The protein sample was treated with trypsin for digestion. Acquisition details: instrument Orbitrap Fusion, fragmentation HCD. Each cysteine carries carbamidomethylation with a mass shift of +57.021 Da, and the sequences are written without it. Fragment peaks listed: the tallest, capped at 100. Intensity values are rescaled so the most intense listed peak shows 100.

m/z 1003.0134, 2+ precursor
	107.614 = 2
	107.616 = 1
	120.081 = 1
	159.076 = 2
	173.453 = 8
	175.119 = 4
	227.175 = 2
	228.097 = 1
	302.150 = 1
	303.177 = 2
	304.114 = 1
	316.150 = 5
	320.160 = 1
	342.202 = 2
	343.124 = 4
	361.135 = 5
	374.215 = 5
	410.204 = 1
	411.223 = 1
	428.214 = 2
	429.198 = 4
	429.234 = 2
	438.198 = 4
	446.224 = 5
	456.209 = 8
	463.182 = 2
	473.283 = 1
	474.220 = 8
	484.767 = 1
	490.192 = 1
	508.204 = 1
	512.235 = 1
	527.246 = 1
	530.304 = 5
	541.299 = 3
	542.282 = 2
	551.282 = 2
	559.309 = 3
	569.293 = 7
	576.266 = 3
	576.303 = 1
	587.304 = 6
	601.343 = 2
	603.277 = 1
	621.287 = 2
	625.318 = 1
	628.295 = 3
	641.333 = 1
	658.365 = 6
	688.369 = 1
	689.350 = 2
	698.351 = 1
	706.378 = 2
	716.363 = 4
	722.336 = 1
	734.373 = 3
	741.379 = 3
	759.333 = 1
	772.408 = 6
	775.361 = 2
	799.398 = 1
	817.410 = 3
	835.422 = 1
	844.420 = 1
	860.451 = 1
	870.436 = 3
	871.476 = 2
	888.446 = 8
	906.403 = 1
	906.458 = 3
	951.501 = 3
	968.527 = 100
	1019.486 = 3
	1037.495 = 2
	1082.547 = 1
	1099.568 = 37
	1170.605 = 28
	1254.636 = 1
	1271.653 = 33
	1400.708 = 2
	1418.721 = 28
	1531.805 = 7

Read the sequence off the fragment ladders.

Neutral mass 2004.012 Da (precursor m/z 1003.0134, 2+).

y ions read from the C-terminal end; the starting point is water plus a proton (19.018):
y1 175.119: +156.101 = R
y2 303.177: +128.058 = Q
y3 374.215: +71.038 = A
y4 473.283: +99.068 = V
y5 530.304: +57.021 = G
y6 601.343: +71.039 = A
y7 658.365: +57.022 = G
y8 772.408: +114.043 = N
y9 871.476: +99.068 = V
y10 968.527: +97.051 = P
y11 1099.568: +131.041 = M
y12 1170.605: +71.037 = A
y13 1271.653: +101.048 = T
y14 1418.721: +147.068 = F
y15 1531.805: +113.084 = L/I
From the final y ion to the whole peptide (MH+): 473.21 = a stretch that the mass alone does not identify

The b ions, taken from the N-terminus, build up from a proton (1.007):
b2 159.076: +158.069 = a gap that could be A + S, or G + T
b4 361.135: +202.059 = a gap that could be A + M, or D + S
b5 474.220: +113.085 = L/I
b6 587.304: +113.084 = L/I
b7 734.373: +147.069 = F
b8 835.422: +101.049 = T
b9 906.458: +71.036 = A
b10 1037.495: +131.037 = M

The steps fix [158.069 Da][202.059 Da]LLFTAMPVNGAGVAQR, where a mass stands for residues that they leave open. Leu and Ile weigh the same, so both are written L.

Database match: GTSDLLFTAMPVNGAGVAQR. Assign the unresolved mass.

Gap 158.069 -> GT (158.069)
Gap 202.059 -> SD (202.059)
Peptide mass: 2004.010 Da (calculated).

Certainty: almost certain, 99%
Peak annotations:
ion	m/z
y10	968.527
y11	1099.568
y13	1271.653
y12	1170.605
y14	1418.721
b9-H2O	888.446
b5	474.220
b5-H2O	456.209
b6-H2O	569.293
y15	1531.805
y8	772.408
b6	587.304
y7	658.365
y3	374.215
y5	530.304
int SDL	316.150
b4	361.135
a5	446.224
b4-H2O	343.124
y1	175.119
b7-H2O	716.363
b9	906.458
y10-NH3	951.501
b10-H2O	1019.486
a6	559.309
b8-H2O	817.410
b7	734.373
y9	871.476
a7	706.378
int LL	227.175
int SDLL	429.234
b2	159.076
int DLL	342.202
y2	303.177
y6	601.343
y14-H2O	1400.708
b10	1037.495
imm F	120.081
y13-NH3	1254.636
y7-NH3	641.333
int FTA-H2O	302.150
y10^2+	484.767
int TSD	304.114
b8	835.422
y11-NH3	1082.547
y4	473.283
b3-H2O	228.097
int FTA	320.160